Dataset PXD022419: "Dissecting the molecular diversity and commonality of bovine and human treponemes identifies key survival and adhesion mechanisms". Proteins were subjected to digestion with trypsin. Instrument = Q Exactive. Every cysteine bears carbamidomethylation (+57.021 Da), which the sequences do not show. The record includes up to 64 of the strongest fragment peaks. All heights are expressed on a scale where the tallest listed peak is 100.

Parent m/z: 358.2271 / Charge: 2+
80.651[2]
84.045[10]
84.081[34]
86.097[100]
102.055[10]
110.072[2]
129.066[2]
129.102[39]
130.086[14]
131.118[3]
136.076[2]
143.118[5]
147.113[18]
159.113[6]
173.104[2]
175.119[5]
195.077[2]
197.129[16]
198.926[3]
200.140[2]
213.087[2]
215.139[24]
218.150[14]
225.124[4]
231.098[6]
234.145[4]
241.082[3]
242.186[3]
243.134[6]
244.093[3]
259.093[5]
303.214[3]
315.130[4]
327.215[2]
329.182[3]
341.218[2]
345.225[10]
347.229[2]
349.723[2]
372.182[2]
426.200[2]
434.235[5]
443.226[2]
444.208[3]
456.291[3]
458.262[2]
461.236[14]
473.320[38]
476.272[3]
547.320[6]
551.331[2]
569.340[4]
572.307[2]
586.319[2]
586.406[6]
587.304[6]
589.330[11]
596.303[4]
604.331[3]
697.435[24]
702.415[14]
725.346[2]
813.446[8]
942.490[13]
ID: KLNAAAK, probability 0.20 or KINAAAK, probability 0.20
Measured neutral mass: 714.440 Da
Fragment ions for the first candidate:
86.097: immonium L/I
129.102: y1-H2O
84.081: immonium K-NH3
147.113: y1
130.086: y1-NH3
218.150: y2
569.340: b6
242.186: b2
200.140: y2-H2O
551.331: b6-H2O